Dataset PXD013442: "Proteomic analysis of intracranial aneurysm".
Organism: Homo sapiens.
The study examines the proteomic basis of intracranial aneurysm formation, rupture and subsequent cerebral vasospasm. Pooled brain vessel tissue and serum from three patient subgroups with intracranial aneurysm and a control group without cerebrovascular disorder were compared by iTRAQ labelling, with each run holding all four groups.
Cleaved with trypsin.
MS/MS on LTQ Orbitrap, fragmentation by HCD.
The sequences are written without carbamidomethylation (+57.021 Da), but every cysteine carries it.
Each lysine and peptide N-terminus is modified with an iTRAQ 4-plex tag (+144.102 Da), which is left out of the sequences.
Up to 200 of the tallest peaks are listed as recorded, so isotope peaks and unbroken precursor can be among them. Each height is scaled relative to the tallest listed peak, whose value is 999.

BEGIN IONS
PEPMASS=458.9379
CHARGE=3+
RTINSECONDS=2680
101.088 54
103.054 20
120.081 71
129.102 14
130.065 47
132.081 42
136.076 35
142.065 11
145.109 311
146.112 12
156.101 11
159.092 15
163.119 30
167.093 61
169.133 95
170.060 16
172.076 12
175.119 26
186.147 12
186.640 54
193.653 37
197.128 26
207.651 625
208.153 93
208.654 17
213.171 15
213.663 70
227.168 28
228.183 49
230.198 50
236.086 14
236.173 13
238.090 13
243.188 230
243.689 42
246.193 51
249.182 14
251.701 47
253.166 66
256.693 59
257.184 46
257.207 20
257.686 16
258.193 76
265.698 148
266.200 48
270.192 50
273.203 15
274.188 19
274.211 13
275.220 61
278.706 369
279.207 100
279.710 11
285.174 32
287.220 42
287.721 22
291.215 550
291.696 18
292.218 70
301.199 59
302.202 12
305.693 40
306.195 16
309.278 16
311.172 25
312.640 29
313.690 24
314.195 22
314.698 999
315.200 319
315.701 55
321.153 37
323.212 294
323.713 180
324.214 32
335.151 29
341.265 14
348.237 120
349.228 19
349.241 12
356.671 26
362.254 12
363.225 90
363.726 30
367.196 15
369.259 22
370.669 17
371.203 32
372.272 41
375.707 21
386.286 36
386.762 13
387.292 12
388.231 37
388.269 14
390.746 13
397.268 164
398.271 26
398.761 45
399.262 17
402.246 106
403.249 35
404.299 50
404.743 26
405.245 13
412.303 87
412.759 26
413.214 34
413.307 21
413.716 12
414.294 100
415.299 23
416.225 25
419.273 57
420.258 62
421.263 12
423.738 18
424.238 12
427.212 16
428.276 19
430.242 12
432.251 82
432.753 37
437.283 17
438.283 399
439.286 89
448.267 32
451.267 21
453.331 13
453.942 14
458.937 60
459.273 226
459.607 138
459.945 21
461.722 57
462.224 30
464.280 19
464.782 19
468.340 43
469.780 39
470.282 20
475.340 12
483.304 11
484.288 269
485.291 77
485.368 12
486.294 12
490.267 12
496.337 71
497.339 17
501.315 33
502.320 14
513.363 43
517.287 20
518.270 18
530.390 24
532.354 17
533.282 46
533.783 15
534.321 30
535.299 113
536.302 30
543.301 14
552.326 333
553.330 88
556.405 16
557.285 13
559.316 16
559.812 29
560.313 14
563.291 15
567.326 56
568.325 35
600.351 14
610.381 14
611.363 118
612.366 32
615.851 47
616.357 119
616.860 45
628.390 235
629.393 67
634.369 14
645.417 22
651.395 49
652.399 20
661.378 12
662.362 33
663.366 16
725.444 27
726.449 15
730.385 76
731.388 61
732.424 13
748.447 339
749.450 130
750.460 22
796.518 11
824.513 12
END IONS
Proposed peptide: IKDYFEK
Assignment confidence: 99%
Mods: only the fixed ones | Formula: C57[13C]9H103N12[15N]3O16 | Theoretical neutral mass: 1373.7920 Da | Mass error: -0.1 ppm | Cleavages seen: 6 of 6 | Observed mass: 1373.792 Da | Residues the ladder does not order: none
Explained peaks:
- Imm-F, 120.081
- Imm-Y, 136.076
- cleaved tag, 145.109
- cleaved tag+i, 146.112
- a1, 230.198
- b2-H2O²⁺, 256.693
- b2-NH3²⁺, 257.184
- b2-NH3²⁺+i, 257.686
- b1, 258.193
- b2²⁺, 265.698
- b2²⁺+i, 266.200
- y1-H2O, 273.203
- y1-NH3, 274.188
- y1, 291.215
- y1+i, 292.218
- b3-NH3²⁺, 314.698
- b3-NH3²⁺+i, 315.200
- b3-NH3²⁺+2i, 315.701
- b3²⁺, 323.212
- b3²⁺+i, 323.713
- b3²⁺+2i, 324.214
- y2-H2O, 402.246
- y2-H2O+i, 403.249
- b4²⁺, 404.743
- b4²⁺+i, 405.245
- y2, 420.258
- y2+i, 421.263
- parent³⁺, 458.937
- b2-NH3, 513.363
- b2, 530.390
- y3, 567.326
- y3+i, 568.325
- b3-NH3, 628.390
- b3-NH3+i, 629.393
- b3, 645.417
- y4, 730.385
- y4+i, 731.388